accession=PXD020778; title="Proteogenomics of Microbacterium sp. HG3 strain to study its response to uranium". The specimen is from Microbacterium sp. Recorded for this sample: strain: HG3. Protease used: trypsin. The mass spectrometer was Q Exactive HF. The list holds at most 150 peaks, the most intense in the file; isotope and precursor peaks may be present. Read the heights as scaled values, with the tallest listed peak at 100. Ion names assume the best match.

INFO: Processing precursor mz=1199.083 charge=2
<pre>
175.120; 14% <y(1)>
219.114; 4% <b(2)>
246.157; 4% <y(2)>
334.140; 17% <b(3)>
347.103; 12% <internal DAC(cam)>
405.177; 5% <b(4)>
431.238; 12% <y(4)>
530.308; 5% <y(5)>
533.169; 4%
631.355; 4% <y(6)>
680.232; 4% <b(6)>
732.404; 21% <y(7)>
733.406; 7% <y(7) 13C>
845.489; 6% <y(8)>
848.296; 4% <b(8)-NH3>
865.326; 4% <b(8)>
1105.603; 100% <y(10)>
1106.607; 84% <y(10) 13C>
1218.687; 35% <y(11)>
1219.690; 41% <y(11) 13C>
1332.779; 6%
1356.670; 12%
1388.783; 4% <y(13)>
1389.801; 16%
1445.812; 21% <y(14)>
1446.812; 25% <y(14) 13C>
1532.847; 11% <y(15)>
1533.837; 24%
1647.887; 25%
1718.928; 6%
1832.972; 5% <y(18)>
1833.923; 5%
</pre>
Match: FADAC(cam)DANSGGILPYITTVNAAR (0.99)
Modified residues: carbamidomethylation on C5; Chemical formula: C103H161N29O35S; Intensity explained: 82%; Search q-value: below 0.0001; Residues whose order the peaks leave open: F1-A2, A7-N8, G11-I12, P14-Y15, N20-A21